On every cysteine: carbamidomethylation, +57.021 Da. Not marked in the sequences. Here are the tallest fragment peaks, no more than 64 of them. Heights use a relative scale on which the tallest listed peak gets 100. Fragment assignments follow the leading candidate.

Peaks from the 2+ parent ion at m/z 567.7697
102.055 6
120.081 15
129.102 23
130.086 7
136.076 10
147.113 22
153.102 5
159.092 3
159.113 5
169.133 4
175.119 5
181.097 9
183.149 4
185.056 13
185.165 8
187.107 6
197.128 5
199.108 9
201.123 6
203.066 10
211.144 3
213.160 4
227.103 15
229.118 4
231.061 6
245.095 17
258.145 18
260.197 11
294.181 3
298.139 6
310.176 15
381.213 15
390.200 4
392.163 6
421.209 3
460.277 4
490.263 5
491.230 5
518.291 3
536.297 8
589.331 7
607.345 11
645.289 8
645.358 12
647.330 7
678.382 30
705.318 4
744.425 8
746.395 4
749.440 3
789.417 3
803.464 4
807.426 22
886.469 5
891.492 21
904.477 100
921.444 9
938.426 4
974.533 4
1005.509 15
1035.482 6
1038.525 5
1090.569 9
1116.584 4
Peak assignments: Imm-E = 102.055, Imm-F = 120.081, y1-H2O = 129.102, y1-NH3 = 130.086, y1 = 147.113, a2 = 203.066, b2 = 231.061, y2 = 260.197, int. PEA = 298.139, y4 = 460.277, y5-H2O = 589.331, y5 = 607.345, int. PEAFAE = 645.289, y6 = 678.382, y7-H2O = 789.417, y7 = 807.426, y8-H2O = 886.469, y8 = 904.477
Putative peptide: DDPEAFAELK
Posterior probability: 99%
Other candidates: none
Mods: none; Elemental formula: C50H75N11O19; Explained intensity: 46%; Cleavages seen: 7 of 9; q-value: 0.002; Precursor neutral mass: 1133.525 Da; Specificity: one end was not made by the enzyme; Stretches of unproven order: A7-E8

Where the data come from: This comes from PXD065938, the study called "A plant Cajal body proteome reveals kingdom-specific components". The origin of the sample is Nicotiana benthamiana. Conditions of this sample: material: leaf nuclear fractions and isolated Cajal bodies; extract: fluorescence-activated sorted nuclei and particles, crosslink reversed; method: label-free, Orbitrap Exploris 480, top20 HCD; pooled peak list. Digestion protease: trypsin. Where isotope peaks gave a fragment's charge, it was converted to its singly charged m/z.